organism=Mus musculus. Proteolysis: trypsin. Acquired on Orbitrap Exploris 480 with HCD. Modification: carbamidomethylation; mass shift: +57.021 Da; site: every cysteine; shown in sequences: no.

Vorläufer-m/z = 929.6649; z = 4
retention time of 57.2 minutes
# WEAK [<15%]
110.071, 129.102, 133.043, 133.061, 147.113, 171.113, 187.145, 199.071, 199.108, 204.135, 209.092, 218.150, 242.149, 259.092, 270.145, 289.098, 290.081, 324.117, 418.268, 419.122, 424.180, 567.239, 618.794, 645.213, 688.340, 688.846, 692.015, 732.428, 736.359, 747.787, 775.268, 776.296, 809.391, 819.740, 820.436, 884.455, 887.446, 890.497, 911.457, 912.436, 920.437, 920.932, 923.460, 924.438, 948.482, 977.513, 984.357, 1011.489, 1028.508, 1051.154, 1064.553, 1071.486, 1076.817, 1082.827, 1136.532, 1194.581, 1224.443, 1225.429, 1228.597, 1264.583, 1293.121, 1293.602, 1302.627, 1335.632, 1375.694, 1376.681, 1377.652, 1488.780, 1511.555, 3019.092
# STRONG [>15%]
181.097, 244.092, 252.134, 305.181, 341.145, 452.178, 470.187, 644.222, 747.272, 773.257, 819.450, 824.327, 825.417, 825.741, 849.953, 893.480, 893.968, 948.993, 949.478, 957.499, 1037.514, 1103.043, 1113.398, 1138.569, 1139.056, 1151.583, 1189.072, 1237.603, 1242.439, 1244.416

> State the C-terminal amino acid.
Lysine, i.e. K.

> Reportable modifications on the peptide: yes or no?
No, there is none to report.

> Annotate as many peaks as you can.
147.113 → y1 +K
218.150 → y2 +A
305.181 → y3 +S
418.268 → y4 +L
732.428 → y7 +SNI
819.450 → y8 +S
890.497 → y9 +A
977.513 → y10 +S
1064.553 → y11 +S
1151.583 → y12 +S
1375.694 → y14 +HS
688.340 → y14²⁺
1488.780 → y15 +L
849.953 → y17²⁺ +PI
893.480 → y18²⁺ +S
957.499 → y19²⁺ +Q
1037.514 → y20²⁺ +C
692.015 → y20³⁺
1103.043 → y21²⁺ +M
1138.569 → y22²⁺ +A
1189.072 → y23²⁺ +T
1237.603 → y24²⁺ +P
825.417 → y24³⁺
1082.827 → y30³⁺
470.187 → b4
567.239 → b5 +P
824.327 → b7 +PC
984.357 → b8 +C
1113.398 → b9 +E
1242.439 → b10 +E
1511.555 → b13 +PTA
129.102 → y1-H2O
736.359 → y15-NH3²⁺
884.455 → y18-H2O²⁺
948.482 → y19-H2O²⁺
948.993 → y19-NH3²⁺
1028.508 → y20-H2O²⁺
1228.597 → y24-H2O²⁺
1293.121 → y25-H2O²⁺
1293.602 → y25-NH3²⁺
209.092 → b2-H2O
324.117 → b3-H2O
452.178 → b4-H2O
1224.443 → b10-H2O
1225.429 → b10-NH3
199.108 → a2
244.092 → internal DQ
252.134 → internal PTA-H2O
259.092 → internal EE
270.145 → internal PTA
289.098 → internal CQ
290.081 → internal CE
341.145 → internal PDQ
419.122 → internal CEE
773.257 → internal PPCCEE
110.071 → H immonium
133.043 → C(cam) immonium
688.846 → y14²⁺ isotope

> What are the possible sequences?
* EPDQPPCCEEPTAMCQSPILHSSSSASSNILSAK	confident, 99%

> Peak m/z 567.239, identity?
m/z 567.239 corresponds to b5, i.e. the first 5 residues (EPDQP), charge 1+.

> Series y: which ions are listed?
y1, y2, y3, y4, y7, y8, y9, y10, y11, y12, y14, y15, y17, y18, y19, y20, y21, y22, y23, y24 and y30.

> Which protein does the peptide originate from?
Interferon-activable protein 211 (Ifi211, P0DOV1), residues 174 to 207.